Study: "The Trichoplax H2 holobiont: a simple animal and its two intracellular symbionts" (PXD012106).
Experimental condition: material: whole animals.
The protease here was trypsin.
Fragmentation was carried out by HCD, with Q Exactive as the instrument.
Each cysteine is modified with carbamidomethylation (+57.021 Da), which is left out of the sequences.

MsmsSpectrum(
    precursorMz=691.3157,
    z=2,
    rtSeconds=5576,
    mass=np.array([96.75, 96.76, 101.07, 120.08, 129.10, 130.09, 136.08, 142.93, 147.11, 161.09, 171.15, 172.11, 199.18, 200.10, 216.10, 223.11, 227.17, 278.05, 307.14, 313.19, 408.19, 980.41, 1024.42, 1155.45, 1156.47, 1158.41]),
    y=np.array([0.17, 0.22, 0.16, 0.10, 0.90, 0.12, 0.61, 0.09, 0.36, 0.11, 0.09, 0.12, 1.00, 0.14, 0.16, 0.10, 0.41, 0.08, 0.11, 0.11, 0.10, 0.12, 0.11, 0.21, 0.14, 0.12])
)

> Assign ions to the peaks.
147.11 y1 +K, 307.14 y2 +C, 408.19 y3 +T, 1024.42 y8, 1155.45 y9 +M, 227.17 b2 +LL, 129.10 y1-H2O, 130.09 y1-NH3, 199.18 a2, 172.11 int(AQ-CO), 200.10 int(AQ), 101.07 imm Q

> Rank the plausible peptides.
* LLMEQCAQTCK [99%]